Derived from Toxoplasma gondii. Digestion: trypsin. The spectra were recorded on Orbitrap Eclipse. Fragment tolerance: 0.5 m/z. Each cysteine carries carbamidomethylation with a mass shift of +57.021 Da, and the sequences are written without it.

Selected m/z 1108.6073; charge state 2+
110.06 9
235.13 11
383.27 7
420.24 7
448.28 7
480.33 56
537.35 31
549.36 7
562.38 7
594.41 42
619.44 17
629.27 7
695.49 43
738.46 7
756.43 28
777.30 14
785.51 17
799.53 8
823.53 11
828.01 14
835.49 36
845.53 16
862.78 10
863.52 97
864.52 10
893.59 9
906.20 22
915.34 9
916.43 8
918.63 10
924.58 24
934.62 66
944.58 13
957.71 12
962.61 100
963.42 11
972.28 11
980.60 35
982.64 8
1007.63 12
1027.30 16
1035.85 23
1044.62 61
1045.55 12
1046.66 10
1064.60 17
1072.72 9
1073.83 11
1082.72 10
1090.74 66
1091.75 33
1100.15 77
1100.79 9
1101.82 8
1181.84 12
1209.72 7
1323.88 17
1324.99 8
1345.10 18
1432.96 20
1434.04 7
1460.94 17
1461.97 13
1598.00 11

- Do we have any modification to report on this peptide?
  No modification to report.

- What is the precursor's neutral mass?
  Taking the proton mass 1.00728 off the m/z and then multiplying by 2 gives 2215.200 Da.

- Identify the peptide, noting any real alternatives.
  {"RALKGQTAGVQVNHHGSSLQK": "99%"}

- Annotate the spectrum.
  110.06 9 imm. H
235.13 11 unassigned
383.27 7 unassigned
420.24 7 unassigned
448.28 7 unassigned
480.33 56 unassigned
537.35 31 unassigned
549.36 7 unassigned
562.38 7 y5
594.41 42 unassigned
619.44 17 y6
629.27 7 unassigned
695.49 43 unassigned
738.46 7 unassigned
756.43 28 y7
777.30 14 unassigned
785.51 17 unassigned
799.53 8 b15++
823.53 11 unassigned
828.01 14 b16++
835.49 36 unassigned
845.53 16 unassigned
862.78 10 unassigned
863.52 97 unassigned
864.52 10 unassigned
893.59 9 y8
906.20 22 unassigned
915.34 9 b18++
916.43 8 unassigned
918.63 10 unassigned
924.58 24 unassigned
934.62 66 unassigned
944.58 13 unassigned
957.71 12 unassigned
962.61 100 unassigned
963.42 11 unassigned
972.28 11 unassigned
980.60 35 unassigned
982.64 8 b10
1007.63 12 y9
1027.30 16 unassigned
1035.85 23 b20++
1044.62 61 unassigned
1045.55 12 unassigned
1046.66 10 unassigned
1064.60 17 unassigned
1072.72 9 unassigned
1073.83 11 unassigned
1082.72 10 a11
1090.74 66 unassigned
1091.75 33 unassigned
1100.15 77 unassigned
1100.79 9 unassigned
1101.82 8 unassigned
1181.84 12 a12
1209.72 7 b12
1323.88 17 b13
1324.99 8 b13 isotope
1345.10 18 unassigned
1432.96 20 unassigned
1434.04 7 unassigned
1460.94 17 b14
1461.97 13 unassigned
1598.00 11 b15